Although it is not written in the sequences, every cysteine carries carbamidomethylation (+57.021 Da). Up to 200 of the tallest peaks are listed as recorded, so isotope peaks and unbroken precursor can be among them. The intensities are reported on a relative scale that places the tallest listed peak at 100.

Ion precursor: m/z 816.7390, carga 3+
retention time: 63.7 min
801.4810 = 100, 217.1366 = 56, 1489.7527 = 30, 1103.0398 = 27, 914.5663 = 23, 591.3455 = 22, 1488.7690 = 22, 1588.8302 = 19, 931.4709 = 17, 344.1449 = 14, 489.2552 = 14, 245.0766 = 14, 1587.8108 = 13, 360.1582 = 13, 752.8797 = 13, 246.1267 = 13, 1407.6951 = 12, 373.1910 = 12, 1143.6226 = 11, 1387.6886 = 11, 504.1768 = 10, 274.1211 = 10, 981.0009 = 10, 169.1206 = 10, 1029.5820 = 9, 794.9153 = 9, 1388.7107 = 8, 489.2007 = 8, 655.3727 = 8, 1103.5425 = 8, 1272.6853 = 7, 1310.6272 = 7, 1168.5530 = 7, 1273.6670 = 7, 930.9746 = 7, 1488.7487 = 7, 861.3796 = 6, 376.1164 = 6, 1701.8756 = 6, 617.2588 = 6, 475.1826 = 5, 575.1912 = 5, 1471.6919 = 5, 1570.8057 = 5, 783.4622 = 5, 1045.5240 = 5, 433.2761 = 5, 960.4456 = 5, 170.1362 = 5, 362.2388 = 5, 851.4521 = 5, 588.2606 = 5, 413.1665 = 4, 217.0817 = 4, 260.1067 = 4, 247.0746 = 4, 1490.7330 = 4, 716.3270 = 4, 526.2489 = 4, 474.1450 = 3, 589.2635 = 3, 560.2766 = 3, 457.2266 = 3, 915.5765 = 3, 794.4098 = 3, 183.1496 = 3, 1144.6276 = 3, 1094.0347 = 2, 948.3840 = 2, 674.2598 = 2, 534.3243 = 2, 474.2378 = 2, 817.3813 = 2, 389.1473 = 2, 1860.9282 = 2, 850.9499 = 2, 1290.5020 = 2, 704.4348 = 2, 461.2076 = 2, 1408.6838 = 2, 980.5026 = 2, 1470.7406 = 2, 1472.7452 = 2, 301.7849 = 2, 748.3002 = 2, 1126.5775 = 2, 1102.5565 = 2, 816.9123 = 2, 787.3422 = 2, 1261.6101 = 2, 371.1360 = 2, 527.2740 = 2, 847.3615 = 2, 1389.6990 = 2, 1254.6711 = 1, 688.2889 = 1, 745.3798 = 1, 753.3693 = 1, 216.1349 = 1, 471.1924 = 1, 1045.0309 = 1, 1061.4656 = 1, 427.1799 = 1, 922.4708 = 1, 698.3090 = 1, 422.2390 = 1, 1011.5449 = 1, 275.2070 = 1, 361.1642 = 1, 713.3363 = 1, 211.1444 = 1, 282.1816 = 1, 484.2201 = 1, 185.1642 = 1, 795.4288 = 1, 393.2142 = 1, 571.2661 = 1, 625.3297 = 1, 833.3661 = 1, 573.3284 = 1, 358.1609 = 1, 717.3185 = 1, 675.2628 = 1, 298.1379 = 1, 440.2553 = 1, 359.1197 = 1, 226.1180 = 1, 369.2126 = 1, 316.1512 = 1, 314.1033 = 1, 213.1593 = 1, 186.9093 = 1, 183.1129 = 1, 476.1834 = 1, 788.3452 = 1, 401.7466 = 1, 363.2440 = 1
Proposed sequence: LMDEVCIVTDENDLPIGTASKK, probability 0.99
Modified residues: only the fixed ones
Formula: C103H174N26O38S2
Monoisotopic mass: 2447.1924 Da
Bonds covered: 19 of 21
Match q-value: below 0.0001
From protein: isopentenyl-diphosphate Delta-isomerase (SMACR_04800, A0A8S9A3L4)
Neutral mass: 2447.195 Da
Order not shown by the fragments: L1-M2
What each peak is: 801.4810: y(8); 217.1366: a(2); 914.5663: y(9); 591.3455: y(6); 344.1449: DEV internal; 245.0766: DE internal; 1587.8108: y(15); 360.1582: b(3); 246.1267: CI-28 internal; 373.1910: VCI internal; 1143.6226: y(11); 1387.6886: y(13); 504.1768: DEVC internal; 274.1211: CI internal; 1029.5820: y(10); 489.2007: b(4); 1272.6853: y(12); 930.9746: y(17)^2+; 1488.7487: y(14); 861.3796: b(7); 376.1164: MDE internal; 475.1826: MDEV internal; 1570.8057: y(15)-17; 783.4622: y(8)-18; 433.2761: y(4); 960.4456: b(8); 362.2388: y(3); 588.2606: b(5); 217.0817: TD internal; 260.1067: VC internal; 247.0746: MD internal; 474.1450: DEND internal; 589.2635: b(5) M+1; 560.2766: a(5); 915.5765: y(9) M+1; 794.4098: y(15)^2+; 183.1496: LP-28 internal; 1144.6276: y(11) M+1; 1094.0347: y(20)-17^2+; 534.3243: y(5); 474.2378: CIVT internal; 389.1473: EVC internal; 1860.9282: y(17); 850.9499: y(16)^2+; 704.4348: y(7); 461.2076: a(4); 980.5026: y(18)^2+; 1470.7406: y(14)-18; 748.3002: b(6); 1102.5565: y(20)^2+; 371.1360: EVC-18 internal; 1254.6711: y(12)-18; 216.1349: SK internal; 471.1924: b(4)-18; 1045.0309: y(19)^2+; 922.4708: y(17)-17^2+; 275.2070: y(2); 361.1642: b(3) M+1; 211.1444: LP internal; 185.1642: IV-28 internal; 573.3284: y(6)-18; 298.1379: VTD-18 internal; 359.1197: DEN internal; 369.2126: PIGT internal; 316.1512: VTD internal; 213.1593: IV internal; 476.1834: MDEV internal M+1; 363.2440: y(3) M+1

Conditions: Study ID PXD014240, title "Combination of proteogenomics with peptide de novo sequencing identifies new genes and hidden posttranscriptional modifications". Sample organism: Sordaria macrospora. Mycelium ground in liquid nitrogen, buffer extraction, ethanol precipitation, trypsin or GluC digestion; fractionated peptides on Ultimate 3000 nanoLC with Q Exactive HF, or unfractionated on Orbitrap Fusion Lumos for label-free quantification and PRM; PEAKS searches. Experimental condition: strain: R19027 (wild type); genotype: wild type; genome: PRJNA391581; material: mycelium; time: 7 days; medium: BMM liquid medium; method: trypsin digestion, pH 8. Protease used: trypsin.